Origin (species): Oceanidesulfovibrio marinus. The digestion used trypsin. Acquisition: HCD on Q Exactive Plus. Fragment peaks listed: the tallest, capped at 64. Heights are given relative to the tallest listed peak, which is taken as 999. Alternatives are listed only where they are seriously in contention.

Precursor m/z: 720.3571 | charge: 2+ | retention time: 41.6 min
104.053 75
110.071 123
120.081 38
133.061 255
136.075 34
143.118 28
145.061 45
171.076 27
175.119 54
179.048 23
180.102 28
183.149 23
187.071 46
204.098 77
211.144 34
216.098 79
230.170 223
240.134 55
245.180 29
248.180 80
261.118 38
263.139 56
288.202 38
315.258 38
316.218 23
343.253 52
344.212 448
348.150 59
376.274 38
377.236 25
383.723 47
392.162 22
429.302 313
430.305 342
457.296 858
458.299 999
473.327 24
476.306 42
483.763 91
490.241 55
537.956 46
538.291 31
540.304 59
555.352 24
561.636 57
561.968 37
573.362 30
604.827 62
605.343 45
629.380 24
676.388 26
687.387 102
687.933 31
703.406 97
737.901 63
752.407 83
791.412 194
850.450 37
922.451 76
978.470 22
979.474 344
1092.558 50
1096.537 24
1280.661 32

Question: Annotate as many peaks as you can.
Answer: 133.06 (y1) | 204.10 (y2) | 261.12 (y3) | 348.15 (y4) | 377.24 (b1) | 476.31 (b2) | 605.34 (b3) | 676.39 (b4) | 791.41 (b5) | 922.45 (b6) | 979.47 (b7) | 1092.56 (b8) | 187.07 (y2-17) | 458.30 (b2-18) | 216.10 (internal SGA) | 104.05 (imm. M) | 120.08 (imm. F) | 230.17 (cleaved tag)

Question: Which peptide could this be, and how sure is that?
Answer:
1) (+229.16)-FVEADMGISGAN [confident, 99%]

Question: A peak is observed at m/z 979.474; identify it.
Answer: The peak at m/z 979.474 is assigned to b7, which represents the first 7 residues (FVEADMG), charge 1+.

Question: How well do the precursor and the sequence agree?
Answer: Calc. m/z 720.3555, error +2.2 ppm.